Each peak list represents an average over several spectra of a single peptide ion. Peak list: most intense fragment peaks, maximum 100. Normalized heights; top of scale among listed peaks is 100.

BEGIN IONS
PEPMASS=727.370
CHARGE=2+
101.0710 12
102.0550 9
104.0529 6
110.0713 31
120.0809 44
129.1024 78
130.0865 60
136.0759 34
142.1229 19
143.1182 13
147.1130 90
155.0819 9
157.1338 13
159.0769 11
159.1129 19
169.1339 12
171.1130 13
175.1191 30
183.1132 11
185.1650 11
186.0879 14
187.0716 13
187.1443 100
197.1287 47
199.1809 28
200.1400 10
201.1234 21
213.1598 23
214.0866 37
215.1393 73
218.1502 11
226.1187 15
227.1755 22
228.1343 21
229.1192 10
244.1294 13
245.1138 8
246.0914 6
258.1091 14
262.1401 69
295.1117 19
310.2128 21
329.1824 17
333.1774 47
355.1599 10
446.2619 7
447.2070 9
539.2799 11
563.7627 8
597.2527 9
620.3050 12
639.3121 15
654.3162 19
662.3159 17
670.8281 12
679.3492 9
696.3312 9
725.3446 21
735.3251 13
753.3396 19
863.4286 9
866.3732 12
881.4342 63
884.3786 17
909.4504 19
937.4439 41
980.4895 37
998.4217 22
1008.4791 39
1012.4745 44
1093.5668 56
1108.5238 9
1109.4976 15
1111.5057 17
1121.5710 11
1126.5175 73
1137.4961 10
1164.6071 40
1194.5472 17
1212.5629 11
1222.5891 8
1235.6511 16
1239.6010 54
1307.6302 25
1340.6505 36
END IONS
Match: ITLNMGVGEAIADK and a sodium ion in place of a proton (+21.982 Da), position not fixed by the fragments
Confidence: 99%
Organism: Escherichia coli
Interpreted peaks: 187.1443 -> a2, 147.1130 -> y1, 129.1024 -> y1-H2O, 1126.5175 -> y11, 215.1393 -> b2, 262.1401 -> y2, 881.4342 -> y9, 130.0865 -> y1-NH3, 1093.5668 -> a11, 1239.6010 -> y12, 197.1287 -> b2-H2O, 333.1774 -> y3, 1012.4745 -> y10, 937.4439 -> b9, 1008.4791 -> b10, 980.4895 -> a10, 1340.6505 -> y13, 1307.6302 -> b13, 228.1343 -> int. LN, 725.3446 -> y7, 310.2128 -> b3-H2O, 909.4504 -> a9, 329.1824 -> int. TLN, 662.3159 -> y13-NH3(2+), 1109.4976 -> y11-NH3, 187.0716 -> int. AD, 244.1294 -> y2-H2O, 670.8281 -> y13(2+), 620.3050 -> y12(2+), 159.0769 -> int. AD-CO, 1121.5710 -> b11, 200.1400 -> int. LN-CO, 863.4286 -> y9-H2O, 245.1138 -> y2-NH3, 563.7627 -> y11(2+), 446.2619 -> y4, 104.0529 -> imm. M, 246.0914 -> int. NM

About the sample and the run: The analysed material came from Escherichia coli. Fragmentation was done with HCD.